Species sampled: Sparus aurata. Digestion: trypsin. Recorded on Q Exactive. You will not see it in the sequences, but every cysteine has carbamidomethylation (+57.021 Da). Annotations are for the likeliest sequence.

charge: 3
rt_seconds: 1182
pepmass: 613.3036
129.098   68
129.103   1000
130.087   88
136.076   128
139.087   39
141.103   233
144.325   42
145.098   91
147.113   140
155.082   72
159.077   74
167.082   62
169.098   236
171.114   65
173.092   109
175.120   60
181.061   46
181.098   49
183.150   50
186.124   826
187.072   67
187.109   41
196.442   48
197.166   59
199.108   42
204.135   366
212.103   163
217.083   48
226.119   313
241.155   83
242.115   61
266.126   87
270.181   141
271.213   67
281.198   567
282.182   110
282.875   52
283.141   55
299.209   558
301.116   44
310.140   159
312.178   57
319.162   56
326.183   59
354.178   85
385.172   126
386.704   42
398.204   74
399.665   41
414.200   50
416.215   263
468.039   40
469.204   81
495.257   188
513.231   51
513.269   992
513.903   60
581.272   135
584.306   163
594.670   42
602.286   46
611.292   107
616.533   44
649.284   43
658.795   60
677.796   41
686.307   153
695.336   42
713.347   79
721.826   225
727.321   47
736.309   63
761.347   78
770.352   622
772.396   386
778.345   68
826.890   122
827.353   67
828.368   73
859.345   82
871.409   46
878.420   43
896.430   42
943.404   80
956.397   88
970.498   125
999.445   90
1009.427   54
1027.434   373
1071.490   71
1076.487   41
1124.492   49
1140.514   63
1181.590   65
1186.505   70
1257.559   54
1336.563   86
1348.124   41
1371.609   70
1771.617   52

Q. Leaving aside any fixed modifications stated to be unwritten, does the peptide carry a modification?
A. None to report.

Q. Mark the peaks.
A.
y1 +K: 147.113
y2 +G: 204.135
y3 +D: 319.162
y4 +P: 416.215
y5 +P: 513.269
y6 +A: 584.306
y7 +E: 713.347
y8 +D: 828.368
y9 +D: 943.404
y10 +K: 1071.490
y12 +AD: 1257.559
y14 +GG: 1371.609
y14^2: 686.307
y15^2 +A: 721.826
y16^2 +P: 770.352
y16^3: 513.903
y17^2 +L: 826.890
b2 +GK: 186.124
b3 +L: 299.209
y1-H2O: 129.103
y1-NH3: 130.087
y2-NH3: 187.109
y4-H2O: 398.204
y5-H2O: 495.257
y7-H2O: 695.336
y13-NH3^2: 649.284
y14-NH3^2: 677.796
y16-H2O^2: 761.347
b2-NH3: 169.098
b3-H2O: 281.198
b3-NH3: 282.182
b3-H2O^2: 141.103
a3: 271.213
int AD-CO: 159.077
int AD: 187.072
int PAG: 226.119
int PAGG: 283.141
int GGAD: 301.116
int PPD: 310.140
int PAGGA: 354.178
int PAGGAD: 469.204

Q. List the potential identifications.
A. GKLPAGGADKDDEAPPDGK (near certain)